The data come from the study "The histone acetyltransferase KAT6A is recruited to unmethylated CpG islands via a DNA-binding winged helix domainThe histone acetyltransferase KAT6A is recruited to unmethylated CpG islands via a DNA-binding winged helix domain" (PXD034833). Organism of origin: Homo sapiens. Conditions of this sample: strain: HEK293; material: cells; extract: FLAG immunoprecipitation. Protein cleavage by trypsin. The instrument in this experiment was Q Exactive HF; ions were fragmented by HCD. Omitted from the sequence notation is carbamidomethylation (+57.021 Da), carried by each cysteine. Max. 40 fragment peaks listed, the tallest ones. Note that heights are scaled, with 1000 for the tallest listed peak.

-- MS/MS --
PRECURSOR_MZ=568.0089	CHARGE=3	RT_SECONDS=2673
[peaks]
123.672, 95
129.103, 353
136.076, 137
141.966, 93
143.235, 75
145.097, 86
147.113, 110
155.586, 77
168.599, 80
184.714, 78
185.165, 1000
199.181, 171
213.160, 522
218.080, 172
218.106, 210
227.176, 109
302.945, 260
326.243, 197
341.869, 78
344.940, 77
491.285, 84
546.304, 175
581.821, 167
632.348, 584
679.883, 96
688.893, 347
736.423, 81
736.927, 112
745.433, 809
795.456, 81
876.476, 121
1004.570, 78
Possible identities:
1. LVLLTASKDSTKVAGAK	0.99
Chemical formula: C75H136N20O24
Mass error: +0.7 ppm
Share of listed intensity explained: 75%
Observed mass: 1701.005 Da
Peaks accounted for:
mz,ion
129.10,y1-H2O
147.11,y1
185.17,a2
199.18,int(LL-CO)
213.16,b2
227.18,int(LL)
326.24,b3
546.30,y11²⁺
581.82,y12²⁺
632.35,y13²⁺
679.88,y14-H2O²⁺
688.89,y14²⁺
736.42,y15-H2O²⁺
736.93,y15-NH3²⁺
745.43,y15²⁺
876.48,y9
1004.57,y10